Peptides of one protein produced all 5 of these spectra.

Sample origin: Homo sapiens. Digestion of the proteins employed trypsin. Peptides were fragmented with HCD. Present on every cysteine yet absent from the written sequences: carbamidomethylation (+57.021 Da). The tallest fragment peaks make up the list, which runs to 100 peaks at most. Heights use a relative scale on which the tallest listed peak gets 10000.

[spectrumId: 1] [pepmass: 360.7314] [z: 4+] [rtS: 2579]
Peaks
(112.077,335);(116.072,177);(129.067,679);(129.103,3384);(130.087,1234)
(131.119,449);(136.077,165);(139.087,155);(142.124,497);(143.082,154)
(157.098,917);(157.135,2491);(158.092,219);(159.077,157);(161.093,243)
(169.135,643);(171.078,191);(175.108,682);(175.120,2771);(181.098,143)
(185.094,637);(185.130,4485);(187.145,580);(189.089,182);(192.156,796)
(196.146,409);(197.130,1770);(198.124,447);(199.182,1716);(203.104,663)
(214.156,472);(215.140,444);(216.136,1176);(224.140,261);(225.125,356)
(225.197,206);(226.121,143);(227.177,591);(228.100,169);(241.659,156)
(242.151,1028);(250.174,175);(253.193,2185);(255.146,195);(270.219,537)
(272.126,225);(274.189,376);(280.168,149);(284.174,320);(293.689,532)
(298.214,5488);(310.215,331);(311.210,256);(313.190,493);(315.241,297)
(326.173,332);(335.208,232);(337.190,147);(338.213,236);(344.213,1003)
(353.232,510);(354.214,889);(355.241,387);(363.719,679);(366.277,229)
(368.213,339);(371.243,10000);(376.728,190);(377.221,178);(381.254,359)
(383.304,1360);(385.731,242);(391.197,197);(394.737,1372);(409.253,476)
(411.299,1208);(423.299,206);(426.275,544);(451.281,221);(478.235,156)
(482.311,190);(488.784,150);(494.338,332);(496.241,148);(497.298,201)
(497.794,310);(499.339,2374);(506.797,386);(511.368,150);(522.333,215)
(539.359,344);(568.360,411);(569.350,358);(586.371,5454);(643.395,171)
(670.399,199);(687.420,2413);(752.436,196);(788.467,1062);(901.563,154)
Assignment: LALIQITTSKPVR
Probability: 0.99
Identified fragments: {"157.14": "a2", "158.09": "y1-NH3", "161.09": "internal TS-CO", "169.14": "internal PV-CO", "171.08": "internal TS-H2O", "175.11": "internal TT-CO", "175.12": "y1", "185.09": "internal TT-H2O", "185.13": "b2", "187.15": "internal IT-CO", "189.09": "internal TS", "197.13": "internal PV", "198.12": "internal SK-H2O", "199.18": "internal LI-CO", "203.10": "internal TT", "214.16": "internal IQ-CO", "215.14": "internal IT", "216.14": "internal SK", "227.18": "internal LI", "241.66": "y4-NH3²⁺", "242.15": "internal IQ", "250.17": "y4²⁺", "270.22": "a3", "274.19": "y2", "293.69": "y5²⁺", "298.21": "b3", "313.19": "internal SKP", "335.21": "y6-H2O²⁺", "344.21": "y6²⁺", "353.23": "y3-H2O", "354.21": "y3-NH3", "371.24": "y3", "383.30": "a4", "385.73": "y7-H2O²⁺", "394.74": "y7²⁺", "411.30": "b4", "426.28": "internal ALIQ", "451.28": "y8²⁺", "482.31": "y4-NH3", "499.34": "y4", "506.80": "y9-NH3²⁺", "522.33": "b5-NH3", "539.36": "b5", "568.36": "y5-H2O", "569.35": "y5-NH3", "586.37": "y5", "670.40": "y6-NH3", "687.42": "y6", "788.47": "y7"}

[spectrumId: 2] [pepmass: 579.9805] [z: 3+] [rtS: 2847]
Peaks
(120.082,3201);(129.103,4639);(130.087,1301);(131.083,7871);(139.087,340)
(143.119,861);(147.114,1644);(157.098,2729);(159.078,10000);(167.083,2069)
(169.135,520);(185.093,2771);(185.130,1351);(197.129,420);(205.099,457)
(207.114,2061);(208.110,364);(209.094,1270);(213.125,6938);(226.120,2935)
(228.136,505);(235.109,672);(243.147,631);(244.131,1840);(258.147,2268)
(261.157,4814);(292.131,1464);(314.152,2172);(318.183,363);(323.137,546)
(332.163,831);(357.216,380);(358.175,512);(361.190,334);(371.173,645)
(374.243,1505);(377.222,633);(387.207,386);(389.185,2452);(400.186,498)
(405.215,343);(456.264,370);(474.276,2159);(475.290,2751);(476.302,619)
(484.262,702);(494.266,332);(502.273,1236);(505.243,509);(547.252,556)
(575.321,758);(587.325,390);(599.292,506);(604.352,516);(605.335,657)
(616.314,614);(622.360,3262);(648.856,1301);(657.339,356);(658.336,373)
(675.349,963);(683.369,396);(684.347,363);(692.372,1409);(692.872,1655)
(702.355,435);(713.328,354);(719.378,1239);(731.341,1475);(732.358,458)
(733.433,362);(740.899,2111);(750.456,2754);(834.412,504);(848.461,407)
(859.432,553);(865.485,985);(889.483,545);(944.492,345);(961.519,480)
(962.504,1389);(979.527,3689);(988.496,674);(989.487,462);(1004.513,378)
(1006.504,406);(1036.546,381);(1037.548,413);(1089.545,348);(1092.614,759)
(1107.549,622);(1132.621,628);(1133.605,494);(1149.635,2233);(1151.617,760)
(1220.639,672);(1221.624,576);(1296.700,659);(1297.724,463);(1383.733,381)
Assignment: SAVPSFGINDKFTLNK
Probability: 0.99
Identified fragments: {"120.08": "imm. F", "129.10": "y1-H2O", "130.09": "y1-NH3", "131.08": "y2²⁺", "147.11": "y1", "157.10": "internal PS-CO", "159.08": "b2", "167.08": "internal PS-H2O", "169.14": "internal VP-CO", "185.09": "internal PS", "197.13": "internal VP", "205.10": "internal FG", "207.11": "internal SF-CO", "228.14": "internal IN", "235.11": "internal SF", "243.15": "y2-H2O", "244.13": "y2-NH3", "258.15": "b3", "261.16": "y2", "292.13": "internal SFG", "314.15": "internal PSF-H2O", "318.18": "internal FGI", "332.16": "internal PSF", "357.22": "y3-NH3", "358.18": "internal NDK", "374.24": "y3", "377.22": "internal KFT", "389.19": "internal PSFG", "400.19": "internal GIND", "405.22": "internal SFGI", "475.29": "y4", "494.27": "y13³⁺", "502.27": "internal PSFGI", "505.24": "internal NDKF", "575.32": "y10²⁺", "604.35": "y5-H2O", "605.34": "y5-NH3", "616.31": "internal PSFGIN", "622.36": "y5", "648.86": "y11²⁺", "683.37": "y12-H2O²⁺", "692.37": "y12²⁺", "692.87": "y12²⁺ 13C", "733.43": "y6-NH3", "740.90": "y13²⁺", "750.46": "y6", "848.46": "y7-NH3", "865.49": "y7", "961.52": "y8-H2O", "962.50": "y8-NH3", "979.53": "y8", "1092.61": "y9", "1149.64": "y10", "1296.70": "y11", "1383.73": "y12"}

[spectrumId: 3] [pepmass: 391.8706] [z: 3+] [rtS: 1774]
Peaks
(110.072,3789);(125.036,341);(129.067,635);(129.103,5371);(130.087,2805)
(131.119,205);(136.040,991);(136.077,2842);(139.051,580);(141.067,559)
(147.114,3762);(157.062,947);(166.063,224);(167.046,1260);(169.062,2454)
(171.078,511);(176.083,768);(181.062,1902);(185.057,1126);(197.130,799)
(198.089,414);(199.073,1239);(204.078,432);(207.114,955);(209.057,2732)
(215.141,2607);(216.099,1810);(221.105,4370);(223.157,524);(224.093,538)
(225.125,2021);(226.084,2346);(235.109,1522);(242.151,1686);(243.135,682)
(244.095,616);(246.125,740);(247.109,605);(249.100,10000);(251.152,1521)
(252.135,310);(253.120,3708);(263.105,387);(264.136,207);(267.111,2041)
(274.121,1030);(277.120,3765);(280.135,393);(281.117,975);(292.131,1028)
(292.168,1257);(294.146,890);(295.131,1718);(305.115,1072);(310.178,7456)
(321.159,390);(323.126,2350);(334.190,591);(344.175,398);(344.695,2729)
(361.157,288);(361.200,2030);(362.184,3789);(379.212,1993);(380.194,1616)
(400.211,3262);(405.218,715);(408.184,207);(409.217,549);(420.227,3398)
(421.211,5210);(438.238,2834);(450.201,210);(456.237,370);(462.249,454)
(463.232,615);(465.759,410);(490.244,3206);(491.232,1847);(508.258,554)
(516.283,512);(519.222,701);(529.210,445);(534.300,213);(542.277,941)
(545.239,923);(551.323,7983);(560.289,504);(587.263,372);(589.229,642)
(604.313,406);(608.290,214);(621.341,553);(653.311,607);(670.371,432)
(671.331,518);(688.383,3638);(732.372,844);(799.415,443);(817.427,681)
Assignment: NELEHLQYK
Probability: 0.99
Identified fragments: {"110.07": "imm. H", "129.10": "y1-H2O", "130.09": "y1-NH3", "136.08": "imm. Y", "147.11": "y1", "216.10": "a2", "226.08": "b2-H2O", "244.10": "b2", "292.17": "y2-H2O", "310.18": "y2", "344.70": "y5²⁺", "362.18": "internal LEH-H2O", "379.21": "internal HLQ", "380.19": "internal LEH", "400.21": "y6-H2O²⁺", "405.22": "internal LQY", "409.22": "y6²⁺", "420.23": "y3-H2O", "421.21": "y3-NH3", "438.24": "y3", "465.76": "y7²⁺", "508.26": "internal EHLQ", "534.30": "y4-NH3", "542.28": "internal HLQY", "551.32": "y4", "688.38": "y5", "799.42": "y6-H2O", "817.43": "y6"}

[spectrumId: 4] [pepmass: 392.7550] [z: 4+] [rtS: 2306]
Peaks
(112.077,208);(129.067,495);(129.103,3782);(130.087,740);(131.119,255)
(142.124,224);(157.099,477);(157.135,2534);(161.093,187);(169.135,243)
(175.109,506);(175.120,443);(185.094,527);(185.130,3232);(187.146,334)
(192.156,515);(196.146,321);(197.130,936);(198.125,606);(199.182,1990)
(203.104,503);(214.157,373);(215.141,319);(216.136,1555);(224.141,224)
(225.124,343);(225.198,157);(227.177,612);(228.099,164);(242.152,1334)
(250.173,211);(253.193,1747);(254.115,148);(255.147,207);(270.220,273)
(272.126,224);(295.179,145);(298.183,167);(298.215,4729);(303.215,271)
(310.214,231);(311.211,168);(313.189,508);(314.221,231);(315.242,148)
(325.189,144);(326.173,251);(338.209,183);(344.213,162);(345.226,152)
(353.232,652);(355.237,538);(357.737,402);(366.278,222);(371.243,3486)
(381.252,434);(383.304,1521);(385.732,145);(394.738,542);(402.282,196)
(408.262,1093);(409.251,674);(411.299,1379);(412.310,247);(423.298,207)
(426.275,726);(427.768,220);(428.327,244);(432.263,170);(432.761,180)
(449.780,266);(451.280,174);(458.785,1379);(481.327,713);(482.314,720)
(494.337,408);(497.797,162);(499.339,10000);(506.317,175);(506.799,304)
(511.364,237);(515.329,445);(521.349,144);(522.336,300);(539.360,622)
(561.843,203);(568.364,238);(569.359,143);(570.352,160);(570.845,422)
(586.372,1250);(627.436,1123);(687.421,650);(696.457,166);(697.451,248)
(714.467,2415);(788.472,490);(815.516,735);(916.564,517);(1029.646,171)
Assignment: LALIQITTSKPVRK
Probability: 0.99
Identified fragments: {"129.10": "y1-H2O", "130.09": "y1-NH3", "157.14": "a2", "169.14": "internal PV-CO", "175.11": "internal TT-CO", "185.09": "internal TT-H2O", "185.13": "b2", "187.15": "internal IT-CO", "197.13": "internal PV", "198.13": "internal SK-H2O", "199.18": "internal LI-CO", "203.10": "internal TT", "214.16": "internal IQ-CO", "215.14": "internal IT", "216.14": "internal SK", "227.18": "internal LI", "242.15": "internal IQ", "250.17": "y4²⁺", "270.22": "a3", "295.18": "internal SKP-H2O", "298.22": "b3", "303.22": "y2", "313.19": "internal SKP", "314.22": "y5²⁺", "353.23": "internal PVR", "355.24": "internal LIQ", "357.74": "y6²⁺", "383.30": "a4", "402.28": "y3", "408.26": "y7²⁺", "411.30": "b4", "426.28": "internal ALIQ", "449.78": "y8-H2O²⁺", "458.79": "y8²⁺", "481.33": "y4-H2O", "482.31": "y4-NH3", "499.34": "y4", "511.36": "a5", "515.33": "y9²⁺", "521.35": "b5-H2O", "522.34": "b5-NH3", "539.36": "b5", "570.35": "y10-H2O²⁺", "570.85": "y10-NH3²⁺", "627.44": "y5", "696.46": "y6-H2O", "714.47": "y6", "815.52": "y7", "916.56": "y8", "1029.65": "y9"}

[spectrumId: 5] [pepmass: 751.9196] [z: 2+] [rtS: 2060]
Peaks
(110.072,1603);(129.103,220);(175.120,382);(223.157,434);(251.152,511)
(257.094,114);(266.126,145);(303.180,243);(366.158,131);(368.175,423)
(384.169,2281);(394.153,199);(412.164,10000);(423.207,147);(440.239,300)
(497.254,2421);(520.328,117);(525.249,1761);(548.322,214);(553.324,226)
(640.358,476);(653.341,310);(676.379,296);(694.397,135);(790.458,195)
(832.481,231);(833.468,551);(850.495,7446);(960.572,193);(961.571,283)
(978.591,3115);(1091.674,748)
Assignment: [Gln->pyro-Glu]-QYHIKPLSLHQR
Probability: 0.99
Identified fragments: {"110.07": "imm. H", "175.12": "y1", "223.16": "internal HI-CO", "251.15": "internal HI", "257.09": "b2-H2O", "266.13": "internal HQ", "303.18": "y2", "384.17": "a3", "394.15": "b3-H2O", "412.16": "b3", "440.24": "y3", "497.25": "a4", "525.25": "b4", "548.32": "internal PLSLH", "553.32": "y4", "640.36": "y5", "653.34": "b5", "676.38": "internal PLSLHQ", "832.48": "y7-H2O", "833.47": "y7-NH3", "850.50": "y7", "960.57": "y8-H2O", "961.57": "y8-NH3", "978.59": "y8", "1091.67": "y9"}

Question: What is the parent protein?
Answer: BBSome complex member BBS7 (BBS7, Q8IWZ6).

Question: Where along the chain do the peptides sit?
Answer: LALIQITTSKPVR (216-228), LALIQITTSKPVRK (216-229), NELEHLQYK (347-355), SAVPSFGINDKFTLNK (374-389), QYHIKPLSLHQR (485-496).

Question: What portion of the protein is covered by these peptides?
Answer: 51 of 715 residues (7%).